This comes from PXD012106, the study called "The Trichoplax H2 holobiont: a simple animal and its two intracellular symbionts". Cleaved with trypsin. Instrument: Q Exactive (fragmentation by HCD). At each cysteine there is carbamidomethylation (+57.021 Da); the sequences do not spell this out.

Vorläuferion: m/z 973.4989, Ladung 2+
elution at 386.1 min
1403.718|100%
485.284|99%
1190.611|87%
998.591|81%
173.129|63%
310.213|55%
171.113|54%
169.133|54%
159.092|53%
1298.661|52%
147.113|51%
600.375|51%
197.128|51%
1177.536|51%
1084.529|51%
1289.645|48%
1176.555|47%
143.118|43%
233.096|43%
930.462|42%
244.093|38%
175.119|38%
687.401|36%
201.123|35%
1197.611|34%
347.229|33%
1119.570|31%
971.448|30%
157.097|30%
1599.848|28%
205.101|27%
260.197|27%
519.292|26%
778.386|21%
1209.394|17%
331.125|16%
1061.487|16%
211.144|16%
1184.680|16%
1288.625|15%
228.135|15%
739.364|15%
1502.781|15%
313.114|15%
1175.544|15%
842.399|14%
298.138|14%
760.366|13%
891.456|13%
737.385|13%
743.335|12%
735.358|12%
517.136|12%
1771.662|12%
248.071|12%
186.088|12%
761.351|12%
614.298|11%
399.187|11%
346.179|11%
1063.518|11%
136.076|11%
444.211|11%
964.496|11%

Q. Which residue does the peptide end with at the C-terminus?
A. Lysine, symbol K.

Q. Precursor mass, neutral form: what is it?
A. Taking the proton mass 1.00728 off the m/z and then multiplying by 2 gives 1944.983 Da.

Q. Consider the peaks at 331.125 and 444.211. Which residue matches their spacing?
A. Gap of 113.086 observed, consistent with residue mass 113.084 for leucine or isoleucine (L/I).

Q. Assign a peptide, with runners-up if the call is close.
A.
* QDSLVNVADLIQCTEIK: 98%

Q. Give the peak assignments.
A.
147.113 y1
244.093 b2
260.197 y2
313.114 b3-H2O
331.125 b3
444.211 b4
739.364 b7-NH3
760.366 y6-H2O
761.351 y6-NH3
778.386 y6
891.456 y7
964.496 parent-H2O(2+)
1119.570 y9
1190.611 y10
1403.718 y12
1502.781 y13

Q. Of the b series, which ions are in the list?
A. b2, b3 and b4.

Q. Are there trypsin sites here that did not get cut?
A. None were missed.

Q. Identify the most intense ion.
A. The peak at m/z 1403.718 is y12: the last 12 residues (NVADLIQCTEIK), charge 1+.

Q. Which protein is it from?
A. Myosin motor domain-containing protein (TRIADDRAFT_49825, B3RJX2, Trichoplax adhaerens), residues 302 to 318.